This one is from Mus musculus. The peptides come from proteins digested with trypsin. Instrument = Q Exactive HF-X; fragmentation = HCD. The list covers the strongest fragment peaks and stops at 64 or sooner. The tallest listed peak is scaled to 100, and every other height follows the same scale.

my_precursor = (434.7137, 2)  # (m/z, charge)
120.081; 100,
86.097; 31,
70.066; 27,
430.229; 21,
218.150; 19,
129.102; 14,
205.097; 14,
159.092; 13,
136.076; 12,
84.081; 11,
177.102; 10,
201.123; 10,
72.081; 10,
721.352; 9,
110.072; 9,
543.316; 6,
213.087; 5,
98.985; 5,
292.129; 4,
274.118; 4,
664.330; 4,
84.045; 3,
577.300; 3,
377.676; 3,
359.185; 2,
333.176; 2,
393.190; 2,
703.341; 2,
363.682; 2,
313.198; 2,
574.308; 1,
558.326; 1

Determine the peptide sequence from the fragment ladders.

A neutral mass of 867.413 Da follows from the precursor at m/z 434.7137 with charge 2+.

y ions: C-terminus first, starting mass water plus a proton (19.018):
y2 218.150: +199.132 = a gap that could be A + K
y3 333.176: +115.026 = D
y4 430.229: +97.053 = P
y5 577.300: +147.071 = F
y6 664.330: +87.030 = S
y7 721.352: +57.022 = G
Delta (MH+ - last y): 147.07 = F

b series, read from the N-terminus, starting from a proton (1.007):
b2 205.097: +204.090 = a gap that could be F + G
b3 292.129: +87.032 = S

These singly charged ions give only part of the sequence: FGSFPD(199.132 Da).

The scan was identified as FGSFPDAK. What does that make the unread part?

The gap of 199.132 is AK, calculated 199.132.
Calculated mass 867.413 Da; observed 867.413 Da.

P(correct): 99%
Fragment annotation:
* 120.081 = imm. F
* 70.066 = imm. P
* 430.229 = y(4)
* 218.150 = y(2)
* 129.102 = y(1)-H2O
* 205.097 = b(2)
* 84.081 = imm. K-NH3
* 177.102 = a(2)
* 201.123 = y(2)-NH3
* 721.352 = y(7)
* 213.087 = int PD
* 292.129 = b(3)
* 274.118 = b(3)-H2O
* 664.330 = y(6)
* 577.300 = y(5)
* 333.176 = y(3)
* 703.341 = y(7)-H2O